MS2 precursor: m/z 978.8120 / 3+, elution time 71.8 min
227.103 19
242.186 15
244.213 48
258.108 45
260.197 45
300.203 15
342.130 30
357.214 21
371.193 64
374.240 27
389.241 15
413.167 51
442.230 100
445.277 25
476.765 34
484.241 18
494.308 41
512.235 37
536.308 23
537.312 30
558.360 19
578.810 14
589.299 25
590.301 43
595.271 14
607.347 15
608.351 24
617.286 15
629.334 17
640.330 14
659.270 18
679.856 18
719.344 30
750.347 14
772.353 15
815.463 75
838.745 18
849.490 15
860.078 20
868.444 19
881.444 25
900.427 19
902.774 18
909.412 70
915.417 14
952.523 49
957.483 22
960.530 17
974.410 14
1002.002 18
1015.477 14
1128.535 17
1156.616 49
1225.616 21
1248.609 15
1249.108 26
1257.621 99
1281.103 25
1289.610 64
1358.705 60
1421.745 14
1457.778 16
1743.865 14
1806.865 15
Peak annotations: y2 +IK at 260.197 | y3 +N at 374.240 | y4 +A at 445.277 | y5 +L at 558.360 | y8 +GAE at 815.463 | y9 +H at 952.523 | y9^2 at 476.765 | y11 +GF at 1156.616 | y11^2 at 578.810 | y12^2 +T at 629.334 | y13 +T at 1358.705 | y13^2 at 679.856 | y14 +V at 1457.778 | y17 +SDM[Oxidation] at 1806.865 | y24^2 at 1289.610 | y24^3 at 860.078 | y25^3 +K at 902.774 | b3 +DIK at 357.214 | b8 at 868.444 | b9 +M[Oxidation] at 1015.477 | b24^2 at 1281.103 | y2-H2O at 242.186 | y24-CH4SO^2 at 1257.621 | b17-H2O^2 at 909.412 | p-CH4SO^3 at 957.483 | GAE internal at 258.108 | PED internal at 342.130 | GAEL internal at 371.193 | PEDA internal at 413.167 | PEDAV internal at 512.235 | PEDAVM[Oxidation] internal at 659.270
Ranking:
1. DIKPEDAVM[Oxidation]LSDM[Oxidation]VTTGFHGAELANIK [0.99]
PTMs: oxidation on M9 and oxidation on M13 | Theoretical neutral mass: 2933.4151 Da | Precursor mass error: -0.3 ppm | Backbone bonds with an ion: 15 of 26 | Protein match: NADP-dependent isopropanol dehydrogenase (ADH1, P35630) | Protein positions: 145-171 | Protein's organism: Entamoeba histolytica | Observed mass: 2933.414 Da | Residues the ladder does not order: D1-I2, P4-V8, S11-M13, G17-F18, G20-E22, I26-K27

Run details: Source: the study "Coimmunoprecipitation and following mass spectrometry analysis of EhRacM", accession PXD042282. Sample: Entamoeba histolytica HM-1:IMSS. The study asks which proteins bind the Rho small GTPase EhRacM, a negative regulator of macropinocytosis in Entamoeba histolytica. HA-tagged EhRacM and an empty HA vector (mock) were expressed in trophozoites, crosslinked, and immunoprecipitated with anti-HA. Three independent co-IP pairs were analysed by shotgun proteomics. Conditions of this sample: strain: HM-1:IMSS; material: trophozoites; genotype: empty vector (pEhEx-HA mock); treatment: DSP crosslinking; medium: BIS medium; extract: anti-HA co-immunoprecipitation eluate. Proteins were digested with trypsin. Data were collected on Orbitrap Fusion Lumos.